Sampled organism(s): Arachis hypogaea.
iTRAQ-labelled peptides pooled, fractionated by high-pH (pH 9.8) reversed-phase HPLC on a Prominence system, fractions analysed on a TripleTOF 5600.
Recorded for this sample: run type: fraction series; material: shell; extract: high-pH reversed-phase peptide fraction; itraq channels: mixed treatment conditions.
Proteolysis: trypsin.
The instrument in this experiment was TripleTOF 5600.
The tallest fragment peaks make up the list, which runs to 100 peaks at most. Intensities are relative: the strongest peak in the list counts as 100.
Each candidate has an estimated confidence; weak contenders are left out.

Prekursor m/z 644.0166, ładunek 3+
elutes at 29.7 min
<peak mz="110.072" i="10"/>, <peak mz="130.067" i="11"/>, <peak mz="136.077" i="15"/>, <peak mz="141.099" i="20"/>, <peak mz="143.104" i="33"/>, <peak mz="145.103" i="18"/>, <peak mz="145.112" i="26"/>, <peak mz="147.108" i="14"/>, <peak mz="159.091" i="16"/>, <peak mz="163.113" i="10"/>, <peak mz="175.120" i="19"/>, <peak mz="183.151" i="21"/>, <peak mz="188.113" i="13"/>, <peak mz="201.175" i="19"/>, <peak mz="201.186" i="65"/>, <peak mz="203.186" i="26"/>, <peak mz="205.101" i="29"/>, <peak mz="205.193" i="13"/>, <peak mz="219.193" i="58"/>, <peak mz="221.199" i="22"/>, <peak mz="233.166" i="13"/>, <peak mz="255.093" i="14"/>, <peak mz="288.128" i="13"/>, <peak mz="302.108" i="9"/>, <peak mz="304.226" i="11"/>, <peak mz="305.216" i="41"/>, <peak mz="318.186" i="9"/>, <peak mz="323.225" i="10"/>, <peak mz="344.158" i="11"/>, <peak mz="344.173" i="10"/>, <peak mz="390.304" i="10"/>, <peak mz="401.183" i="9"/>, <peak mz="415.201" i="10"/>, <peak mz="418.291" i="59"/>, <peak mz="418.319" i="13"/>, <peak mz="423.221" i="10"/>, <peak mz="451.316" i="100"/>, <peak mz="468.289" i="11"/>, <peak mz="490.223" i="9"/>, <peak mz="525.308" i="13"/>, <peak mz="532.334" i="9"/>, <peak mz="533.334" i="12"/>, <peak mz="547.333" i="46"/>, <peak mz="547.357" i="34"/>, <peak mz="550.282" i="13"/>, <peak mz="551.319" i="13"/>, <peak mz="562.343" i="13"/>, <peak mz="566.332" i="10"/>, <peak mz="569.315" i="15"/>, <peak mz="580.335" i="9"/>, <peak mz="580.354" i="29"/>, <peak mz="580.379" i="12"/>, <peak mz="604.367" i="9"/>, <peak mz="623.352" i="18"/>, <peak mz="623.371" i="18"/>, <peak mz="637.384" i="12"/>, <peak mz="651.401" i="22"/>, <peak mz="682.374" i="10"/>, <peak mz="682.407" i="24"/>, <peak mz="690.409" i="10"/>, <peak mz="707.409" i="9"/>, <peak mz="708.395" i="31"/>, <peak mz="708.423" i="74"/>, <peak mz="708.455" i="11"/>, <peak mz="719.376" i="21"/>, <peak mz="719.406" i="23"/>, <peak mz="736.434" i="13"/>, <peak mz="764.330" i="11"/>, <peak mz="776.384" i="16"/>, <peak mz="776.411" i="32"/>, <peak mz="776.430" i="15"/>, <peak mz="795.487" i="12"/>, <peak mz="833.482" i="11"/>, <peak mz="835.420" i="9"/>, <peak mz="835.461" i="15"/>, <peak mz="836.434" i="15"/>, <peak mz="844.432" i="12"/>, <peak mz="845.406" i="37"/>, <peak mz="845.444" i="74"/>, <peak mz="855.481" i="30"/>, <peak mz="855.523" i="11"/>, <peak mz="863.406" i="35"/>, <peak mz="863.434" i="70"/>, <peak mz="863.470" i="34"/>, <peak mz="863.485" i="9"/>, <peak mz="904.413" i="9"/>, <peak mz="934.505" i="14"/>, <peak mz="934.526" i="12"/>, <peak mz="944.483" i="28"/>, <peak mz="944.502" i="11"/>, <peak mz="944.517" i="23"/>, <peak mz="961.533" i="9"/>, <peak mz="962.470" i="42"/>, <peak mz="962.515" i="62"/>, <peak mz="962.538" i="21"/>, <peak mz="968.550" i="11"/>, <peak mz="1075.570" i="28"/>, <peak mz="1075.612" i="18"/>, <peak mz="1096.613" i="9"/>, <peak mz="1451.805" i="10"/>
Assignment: [iTRAQ8plex]-LEGDGSVLFGAEK[iTRAQ8plex]
Estimated probability: 0.99
Close rivals: -
Molecular formula: C72[13C]14H140N20[15N]2O27
Share of listed intensity explained: 33%
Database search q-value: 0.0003
Neutral mass: 1929.028 Da
Order not shown by the fragments: none
Peaks accounted for: 451.316 (y1) | 580.354 (y2) | 651.401 (y3) | 708.423 (y4) | 855.481 (y5) | 418.291 (b1) | 547.333 (b2) | 604.367 (b3) | 719.376 (b4) | 776.411 (b5) | 863.434 (b6) | 962.515 (b7) | 1075.612 (b8) | 562.343 (y2-H2O) | 690.409 (y4-H2O) | 845.444 (b6-H2O) | 944.502 (b7-H2O) | 390.304 (a1) | 934.505 (a7)